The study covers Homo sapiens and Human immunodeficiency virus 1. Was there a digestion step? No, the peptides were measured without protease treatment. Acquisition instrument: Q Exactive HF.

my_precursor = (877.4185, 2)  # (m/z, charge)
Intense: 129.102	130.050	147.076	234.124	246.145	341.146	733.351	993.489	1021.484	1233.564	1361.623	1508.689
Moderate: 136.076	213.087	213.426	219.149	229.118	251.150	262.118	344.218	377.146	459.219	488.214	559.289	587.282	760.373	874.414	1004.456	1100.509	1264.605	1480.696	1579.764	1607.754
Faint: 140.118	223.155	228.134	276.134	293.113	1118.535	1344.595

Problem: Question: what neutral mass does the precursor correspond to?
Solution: Mass (neutral) 1752.822 Da, computed as (m/z − 1.00728) × 2.

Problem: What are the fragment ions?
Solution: y1+ (147.076), y2+ (246.145), y6+ (733.351), y10+ (1264.605), b2+ (262.118), b3+ (377.146), b6+ (760.373), b7+ (874.414), b8+ (1021.484), b9+ (1118.535), b10+ (1233.564), b11+ (1361.623), b12+ (1508.689), b13+ (1607.754), y1-NH3+ (130.050), y2-H2O+ (228.134), y2-NH3+ (229.118), b8-NH3+ (1004.456), b11-NH3+ (1344.595), a2+ (234.124), a8+ (993.489), a12+ (1480.696), a13+ (1579.764), internal-PD (213.087), internal-QF (276.134), internal-PDQ (341.146), internal-FPDQ (488.214), internal-PDQFV (587.282)

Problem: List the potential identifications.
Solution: NFDLNRNFPDQFVQ
Match confidence: 0.99

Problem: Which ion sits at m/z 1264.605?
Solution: The signal at m/z 1264.605 corresponds to y10+, namely the last 10 residues (NRNFPDQFVQ), charge 1+.